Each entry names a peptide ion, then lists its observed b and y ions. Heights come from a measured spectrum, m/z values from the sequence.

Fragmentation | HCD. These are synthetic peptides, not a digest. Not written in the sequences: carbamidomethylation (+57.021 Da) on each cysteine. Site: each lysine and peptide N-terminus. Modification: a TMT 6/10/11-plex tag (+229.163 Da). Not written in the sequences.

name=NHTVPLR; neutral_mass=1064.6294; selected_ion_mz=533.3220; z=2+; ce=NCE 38
| m/z | Abund [%] | Ion |
| ---: | ---: | ---: |
| 175.119 | 100 | y1 |
| 288.203 | 2 | y2 |
| 341.198 | 11 | b4++ |
| 344.213 | 41 | b1 |
| 361.719 | 5 | y6++ |
| 385.256 | 35 | y3 |
| 481.272 | 30 | b2 |
| 484.324 | 18 | y4 |
| 582.320 | 57 | b3 |
| 585.372 | 25 | y5 |
| 681.388 | 68 | b4 |
| 722.431 | 29 | y6 |
| 778.441 | 8 | b5 |
| 891.525 | 20 | b6 |
END

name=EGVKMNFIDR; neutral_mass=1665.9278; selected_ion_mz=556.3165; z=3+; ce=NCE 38
| m/z | Abund [%] | Ion |
| ---: | ---: | ---: |
| 175.119 | 100 | y1 |
| 290.146 | 4 | y2 |
| 359.213 | 15 | b1 |
| 403.230 | 2 | y3 |
| 416.234 | 6 | b2 |
| 436.784 | 21 | b4++ |
| 502.304 | 18 | b5++ |
| 515.303 | 6 | b3 |
| 559.326 | 53 | b6++ |
| 576.823 | 8 | y7++ |
| 626.358 | 2 | y8++ |
| 632.860 | 38 | b7++ |
| 654.868 | 20 | y9++ |
| 664.341 | 5 | y5 |
| 689.402 | 11 | b8++ |
| 746.915 | 70 | b9++ |
| 795.382 | 3 | y6 |
END

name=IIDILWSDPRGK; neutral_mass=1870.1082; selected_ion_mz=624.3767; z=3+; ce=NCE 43
| m/z | Abund [%] | Ion |
| ---: | ---: | ---: |
| 295.203 | 2 | y3++ |
| 343.729 | 100 | y4++ |
| 376.276 | 1 | y1 |
| 433.297 | 8 | y2 |
| 456.338 | 3 | b2 |
| 571.365 | 16 | b3 |
| 684.449 | 5 | b4 |
| 686.451 | 3 | y4 |
| 797.533 | 3 | b5 |
| 1185.672 | 1 | b8 |
END

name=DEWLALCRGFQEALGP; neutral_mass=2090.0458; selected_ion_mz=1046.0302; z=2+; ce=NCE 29
| m/z | Abund [%] | Ion |
| ---: | ---: | ---: |
| 116.071 | 4 | y1 |
| 173.092 | 7 | y2 |
| 286.176 | 2 | y3 |
| 345.197 | 13 | b1 |
| 474.240 | 13 | b2 |
| 637.332 | 3 | b8++ |
| 660.319 | 10 | b3 |
| 739.377 | 1 | b10++ |
| 773.403 | 12 | b4 |
| 803.406 | 6 | b11++ |
| 844.440 | 10 | b5 |
| 867.927 | 29 | b12++ |
| 903.446 | 62 | b13++ |
| 957.524 | 8 | b6 |
| 959.988 | 100 | b14++ |
| 974.505 | 3 | y9 |
| 988.499 | 74 | b15++ |
| 1117.555 | 2 | b7 |
| 1134.536 | 5 | y10 |
| 1247.620 | 5 | y11 |
| 1318.657 | 9 | y12 |
| 1431.741 | 5 | y13 |
| 1477.746 | 2 | b10 |
| 1605.805 | 1 | b11 |
| 1617.821 | 4 | y14 |
| 1734.847 | 1 | b12 |
| 1746.863 | 3 | y15 |
| 1805.884 | 1 | b13 |
| 1918.968 | 1 | b14 |
END

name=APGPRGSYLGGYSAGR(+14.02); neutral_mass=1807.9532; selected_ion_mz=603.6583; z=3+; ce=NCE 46
| m/z | Abund [%] | Ion |
| ---: | ---: | ---: |
| 189.135 | 76 | y1 |
| 246.156 | 10 | y2 |
| 301.207 | 100 | b1 |
| 317.193 | 15 | y3 |
| 354.721 | 13 | b5++ |
| 383.232 | 5 | b6++ |
| 398.260 | 8 | b2 |
| 404.225 | 29 | y4 |
| 426.748 | 6 | b7++ |
| 455.282 | 95 | b3 |
| 479.243 | 3 | y9++ |
| 508.280 | 17 | b8++ |
| 551.270 | 3 | y11++ |
| 564.822 | 4 | b9++ |
| 567.289 | 9 | y5 |
| 593.333 | 12 | b10++ |
| 621.843 | 30 | b11++ |
| 624.310 | 16 | y6 |
| 677.847 | 3 | y13++ |
| 681.331 | 85 | y7 |
| 703.375 | 7 | b12++ |
| 706.357 | 3 | y14++ |
| 746.891 | 17 | b13++ |
| 754.884 | 20 | y15++ |
| 794.416 | 30 | y8 |
| 810.920 | 6 | b15++ |
| 957.479 | 11 | y9 |
| 1044.511 | 7 | y10 |
| 1101.532 | 22 | y11 |
END

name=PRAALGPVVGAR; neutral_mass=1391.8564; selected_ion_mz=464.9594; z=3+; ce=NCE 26
| m/z | Abund [%] | Ion |
| ---: | ---: | ---: |
| 175.119 | 94 | y1 |
| 242.166 | 29 | b2++ |
| 277.684 | 10 | b3++ |
| 299.687 | 70 | y6++ |
| 303.178 | 35 | y3 |
| 313.203 | 16 | b4++ |
| 328.198 | 25 | y7++ |
| 369.745 | 30 | b5++ |
| 398.256 | 55 | b6++ |
| 402.246 | 100 | y4 |
| 446.782 | 21 | b7++ |
| 483.324 | 7 | b2 |
| 496.316 | 77 | b8++ |
| 501.314 | 36 | y5 |
| 545.850 | 58 | b9++ |
| 574.361 | 86 | b10++ |
| 598.367 | 55 | y6 |
| 609.880 | 88 | b11++ |
| 655.389 | 65 | y7 |
| 738.482 | 13 | b5 |
| 768.473 | 14 | y8 |
| 795.504 | 34 | b6 |
| 910.547 | 11 | y10 |
| 991.625 | 10 | b8 |
END

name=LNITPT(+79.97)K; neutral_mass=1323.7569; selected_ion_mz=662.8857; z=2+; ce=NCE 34
| m/z | Abund [%] | Ion |
| ---: | ---: | ---: |
| 343.254 | 75 | b1 |
| 376.276 | 98 | y1 |
| 457.297 | 64 | b2 |
| 570.381 | 59 | b3 |
| 671.429 | 100 | b4 |
| 982.517 | 4 | y6 |
END

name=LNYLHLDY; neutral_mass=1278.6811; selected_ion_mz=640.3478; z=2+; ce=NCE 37
| m/z | Abund [%] | Ion |
| ---: | ---: | ---: |
| 182.081 | 3 | y1 |
| 297.108 | 4 | y2 |
| 343.254 | 6 | b1 |
| 435.755 | 13 | b5++ |
| 457.297 | 26 | b2 |
| 492.297 | 1 | b6++ |
| 547.251 | 3 | y4 |
| 549.811 | 8 | b7++ |
| 620.361 | 80 | b3 |
| 733.445 | 100 | b4 |
| 870.503 | 5 | b5 |
END

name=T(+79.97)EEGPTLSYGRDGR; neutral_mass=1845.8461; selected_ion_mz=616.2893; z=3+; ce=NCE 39
| m/z | Abund [%] | Ion |
| ---: | ---: | ---: |
| 175.119 | 10 | y1 |
| 232.140 | 100 | y2 |
| 280.649 | 2 | y5++ |
| 347.167 | 6 | y3 |
| 362.180 | 3 | y6++ |
| 405.696 | 4 | y7++ |
| 411.184 | 7 | b1 |
| 462.238 | 4 | y8++ |
| 540.227 | 2 | b2 |
| 560.290 | 3 | y5 |
| 561.289 | 8 | y10++ |
| 589.799 | 28 | y11++ |
| 654.321 | 10 | y12++ |
| 669.269 | 4 | b3 |
| 718.842 | 6 | y13++ |
| 726.291 | 9 | b4 |
| 810.385 | 4 | y7 |
| 924.391 | 1 | b6 |
END